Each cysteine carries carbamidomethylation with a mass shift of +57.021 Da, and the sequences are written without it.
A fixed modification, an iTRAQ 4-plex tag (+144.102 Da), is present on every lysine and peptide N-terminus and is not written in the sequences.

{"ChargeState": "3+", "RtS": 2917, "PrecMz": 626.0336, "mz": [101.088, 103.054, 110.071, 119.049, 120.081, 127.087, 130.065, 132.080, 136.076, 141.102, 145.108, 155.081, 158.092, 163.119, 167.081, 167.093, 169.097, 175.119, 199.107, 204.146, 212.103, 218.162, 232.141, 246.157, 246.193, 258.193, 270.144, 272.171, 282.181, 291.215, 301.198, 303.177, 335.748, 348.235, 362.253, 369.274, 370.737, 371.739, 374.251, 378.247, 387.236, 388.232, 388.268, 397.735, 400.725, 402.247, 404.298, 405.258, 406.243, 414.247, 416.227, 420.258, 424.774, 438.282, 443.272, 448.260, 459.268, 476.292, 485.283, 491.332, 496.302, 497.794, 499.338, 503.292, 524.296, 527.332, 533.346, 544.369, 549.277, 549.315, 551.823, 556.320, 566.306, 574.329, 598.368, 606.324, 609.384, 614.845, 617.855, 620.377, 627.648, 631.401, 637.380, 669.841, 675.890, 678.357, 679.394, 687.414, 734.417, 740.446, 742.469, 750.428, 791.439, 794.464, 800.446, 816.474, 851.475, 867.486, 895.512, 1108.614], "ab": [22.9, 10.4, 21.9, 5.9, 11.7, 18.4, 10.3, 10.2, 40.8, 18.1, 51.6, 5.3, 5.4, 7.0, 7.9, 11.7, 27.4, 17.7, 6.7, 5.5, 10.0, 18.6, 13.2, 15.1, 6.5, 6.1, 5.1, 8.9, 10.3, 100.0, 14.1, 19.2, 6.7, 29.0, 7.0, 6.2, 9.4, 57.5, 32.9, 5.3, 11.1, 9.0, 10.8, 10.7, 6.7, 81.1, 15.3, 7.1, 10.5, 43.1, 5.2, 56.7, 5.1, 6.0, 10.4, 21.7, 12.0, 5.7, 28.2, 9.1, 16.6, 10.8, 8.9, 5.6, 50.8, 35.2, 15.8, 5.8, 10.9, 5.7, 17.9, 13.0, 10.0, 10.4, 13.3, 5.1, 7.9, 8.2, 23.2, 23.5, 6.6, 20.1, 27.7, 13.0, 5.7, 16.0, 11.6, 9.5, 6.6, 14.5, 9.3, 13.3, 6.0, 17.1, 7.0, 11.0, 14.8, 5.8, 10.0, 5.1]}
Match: TPALVNAAVTYSKPR
Conf.: 0.99
Alternative assignments: none in contention
Molecular formula: C79[13C]6H142N22[15N]2O23
Calculated mass: 1875.0822 Da
Matched intensity: 22%
Bond coverage: 11 of 14
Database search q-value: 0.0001
Protein match: ATP synthase F(0) complex subunit g, mitochondrial (ATP5MG, O75964)
Species: Homo sapiens
Observed mass: 1875.079 Da
Order not fixed by the main ion series: P2-A3, V5-N6
Fragment matches: 145.11 (tag ion), 414.25 (b3), 136.08 (Imm-Y), 527.33 (b4), 448.26 (y6²⁺), 631.40 (y4), 218.16 (a1), 175.12 (y1), 794.46 (y5), 246.16 (b1), 740.45 (b6), 497.79 (y7²⁺), 397.74 (y5²⁺), 895.51 (y6), 272.17 (y2), 499.34 (a4), 544.37 (y3), 158.09 (y1-NH3)

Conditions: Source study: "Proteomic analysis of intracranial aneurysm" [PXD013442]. The sample was prepared from Homo sapiens. Sample details: material: brain vessel tissue; groups in itraq mix: control and three intracranial aneurysm subgroups (pooled). Protease: trypsin. MS instrument: LTQ Orbitrap | fragmentation: HCD.